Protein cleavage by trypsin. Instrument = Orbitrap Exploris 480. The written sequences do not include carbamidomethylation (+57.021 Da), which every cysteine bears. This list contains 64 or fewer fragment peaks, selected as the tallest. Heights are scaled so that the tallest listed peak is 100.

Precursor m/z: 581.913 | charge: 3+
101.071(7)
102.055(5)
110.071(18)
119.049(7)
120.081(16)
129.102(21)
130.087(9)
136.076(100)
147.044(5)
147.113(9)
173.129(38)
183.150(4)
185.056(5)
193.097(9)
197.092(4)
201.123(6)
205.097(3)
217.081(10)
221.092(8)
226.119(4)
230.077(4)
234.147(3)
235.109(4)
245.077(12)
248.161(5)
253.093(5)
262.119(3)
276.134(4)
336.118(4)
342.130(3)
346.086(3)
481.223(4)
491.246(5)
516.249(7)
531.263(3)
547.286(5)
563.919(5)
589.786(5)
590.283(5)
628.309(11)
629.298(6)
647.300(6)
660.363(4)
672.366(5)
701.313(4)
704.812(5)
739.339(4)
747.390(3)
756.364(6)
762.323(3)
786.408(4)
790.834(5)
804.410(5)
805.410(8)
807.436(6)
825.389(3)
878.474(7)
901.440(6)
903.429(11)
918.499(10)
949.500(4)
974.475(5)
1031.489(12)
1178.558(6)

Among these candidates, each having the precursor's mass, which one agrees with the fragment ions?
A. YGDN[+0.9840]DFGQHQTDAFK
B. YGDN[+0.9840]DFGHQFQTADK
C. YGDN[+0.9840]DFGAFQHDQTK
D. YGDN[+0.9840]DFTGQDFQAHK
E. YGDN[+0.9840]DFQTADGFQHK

C
Ion matches (b and y): 12 for A, 12 for B, 17 for C, 11 for D and 12 for E.

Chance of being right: 98%
Interpreted peaks:
- Y immonium, 136.076
- y1-H2O, 129.102
- H immonium, 110.071
- F immonium, 120.081
- y9, 1031.489
- y7, 903.429
- y5, 628.309
- y1, 147.113
- y1-NH3, 130.087
- a2, 193.097
- b2, 221.092
- y9^2+, 516.249
- Q immonium, 101.071
- y10, 1178.558
- y11^2+, 647.300
- y6, 756.364
- y12^2+, 704.812
- y2, 248.161
- y4, 491.246
- y10^2+ isotope, 590.283
- y10^2+, 589.786
- y8, 974.475
- y14^2+, 790.834
- int HD, 253.093
- b3, 336.118
- y6-NH3, 739.339
- int FQ, 276.134
- y13^2+, 762.323
- int FG, 205.097
- int DN[+0.9840]D, 346.086